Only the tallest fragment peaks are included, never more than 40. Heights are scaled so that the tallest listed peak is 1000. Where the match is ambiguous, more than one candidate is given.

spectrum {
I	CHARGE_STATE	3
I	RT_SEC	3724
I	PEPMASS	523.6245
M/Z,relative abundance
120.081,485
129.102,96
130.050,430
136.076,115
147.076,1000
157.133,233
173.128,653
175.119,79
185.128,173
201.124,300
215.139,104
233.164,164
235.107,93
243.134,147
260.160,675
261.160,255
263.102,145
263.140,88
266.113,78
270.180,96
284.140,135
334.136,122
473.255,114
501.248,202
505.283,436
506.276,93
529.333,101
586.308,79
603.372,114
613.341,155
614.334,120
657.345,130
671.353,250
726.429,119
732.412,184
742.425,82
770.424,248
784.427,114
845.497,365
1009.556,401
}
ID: IADFLPWIHTTVR, probability 90%
Modifications: none | Mass error: +0.4 ppm | Share of listed intensity explained: 23% | Backbone bonds with an ion: 5 of 12 | Source protein: CLIP domain-containing serine protease (PSYICH_LOCUS7476, A0A9P0CWK1) | Location: 377-389 | Precursor neutral mass: 1567.852 Da
Matched peaks:
120.081 F immonium
505.283 y8²⁺
1009.556 y8
157.133 a2
185.128 b2
613.341 y5
726.429 y6
175.119 y1

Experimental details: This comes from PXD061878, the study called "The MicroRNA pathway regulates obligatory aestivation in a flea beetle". In terms of species, the sample is from Psylliodes chrysocephalus. Recorded for this sample: material: whole body, adult females (pool of 4). The peptides come from proteins digested with trypsin. Spectra were recorded on Q Exactive using HCD fragmentation.